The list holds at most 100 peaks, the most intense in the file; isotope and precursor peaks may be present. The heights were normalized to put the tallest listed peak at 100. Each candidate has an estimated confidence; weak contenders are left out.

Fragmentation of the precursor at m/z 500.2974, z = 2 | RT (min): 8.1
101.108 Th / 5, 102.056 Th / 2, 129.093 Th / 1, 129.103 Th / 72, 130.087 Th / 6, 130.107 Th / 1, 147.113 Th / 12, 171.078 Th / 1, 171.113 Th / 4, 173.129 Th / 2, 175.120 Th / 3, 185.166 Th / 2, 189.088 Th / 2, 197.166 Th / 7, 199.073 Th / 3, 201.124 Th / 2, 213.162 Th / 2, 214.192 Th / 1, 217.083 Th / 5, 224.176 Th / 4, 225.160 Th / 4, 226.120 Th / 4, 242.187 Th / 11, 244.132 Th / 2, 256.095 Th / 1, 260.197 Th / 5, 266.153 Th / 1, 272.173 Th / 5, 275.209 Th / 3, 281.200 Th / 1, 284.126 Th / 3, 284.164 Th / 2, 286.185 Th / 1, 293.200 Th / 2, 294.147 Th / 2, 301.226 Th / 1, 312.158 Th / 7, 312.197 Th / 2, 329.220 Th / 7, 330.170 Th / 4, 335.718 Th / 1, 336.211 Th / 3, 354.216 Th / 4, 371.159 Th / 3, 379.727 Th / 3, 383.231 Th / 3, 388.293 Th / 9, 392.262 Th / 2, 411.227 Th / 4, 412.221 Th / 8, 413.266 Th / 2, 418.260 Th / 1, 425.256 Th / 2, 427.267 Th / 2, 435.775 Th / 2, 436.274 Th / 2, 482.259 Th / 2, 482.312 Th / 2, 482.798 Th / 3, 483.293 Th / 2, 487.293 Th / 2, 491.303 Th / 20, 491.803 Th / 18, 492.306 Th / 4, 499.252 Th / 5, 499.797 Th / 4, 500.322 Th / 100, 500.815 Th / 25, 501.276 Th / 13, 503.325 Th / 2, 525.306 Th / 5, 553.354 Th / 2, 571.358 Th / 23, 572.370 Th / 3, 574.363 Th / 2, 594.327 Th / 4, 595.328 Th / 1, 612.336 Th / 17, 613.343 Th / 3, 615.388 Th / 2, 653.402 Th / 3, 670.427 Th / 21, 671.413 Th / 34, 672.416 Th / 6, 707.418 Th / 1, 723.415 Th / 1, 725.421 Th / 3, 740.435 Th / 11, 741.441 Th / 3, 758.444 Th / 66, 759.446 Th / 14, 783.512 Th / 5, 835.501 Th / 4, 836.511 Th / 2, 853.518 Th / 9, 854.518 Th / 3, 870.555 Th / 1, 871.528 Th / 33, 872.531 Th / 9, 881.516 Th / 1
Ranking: {"ESIVAPQKK": "99%"}
Chemical formula: C44H78N12O14 | Theoretical neutral mass: 998.5760 Da | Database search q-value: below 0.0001 | Source protein: Cytochrome c oxidase subunit 2 (DVU_1812, Q72B26) | Position in protein: 361-369 | Taxon: Nitratidesulfovibrio vulgaris | Observed mass: 998.580 Da | Order not shown by the fragments: A5-Q7
Ion assignments:
  129.103 y1-H2O
  571.358 y5
  670.427 y6
  147.113 y1
  853.518 y8-NH3
  312.158 b3-H2O
  130.087 y1-NH3
  101.108 immonium K
  217.083 b2
  783.512 y7
  354.216 int PQK
  411.227 b4-H2O
  330.170 b3
  199.073 b2-H2O
  653.402 y6-NH3
  854.518 y8-NH3 isotope
  275.209 y2
  435.775 y8++
  392.262 y7++
  102.056 a1
  483.293 y4-NH3
  482.312 y4-H2O
  189.088 a2
  436.274 y8++ isotope
  427.267 y8-NH3++
  425.256 int APQK
  482.259 b5-H2O
  870.555 y8
  335.718 y6++
  130.107 y1-H2O isotope
  286.185 y5++
Probable second peptide in the scan: KLSPADKLK, charge 2, m/z 500.32; its peaks: b2 242.187, y2 260.197, b3 329.220, y3 388.293, y4 503.325, y5 574.363, b6 612.336, y6 671.413, b7 740.435, y7 758.444, y8 871.528

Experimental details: The study's record names Nitratidesulfovibrio vulgaris str. Hildenborough and Methanococcus maripaludis S2. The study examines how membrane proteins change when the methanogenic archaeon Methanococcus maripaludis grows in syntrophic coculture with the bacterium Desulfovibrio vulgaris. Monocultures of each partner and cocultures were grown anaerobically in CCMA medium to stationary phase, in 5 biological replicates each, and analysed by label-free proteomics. Sample details: material: whole cells; medium: CCMA medium, anaerobic, 37 °C; time: stationary phase. Proteins were cut into peptides with trypsin. Acquisition: HCD on Orbitrap Exploris 480.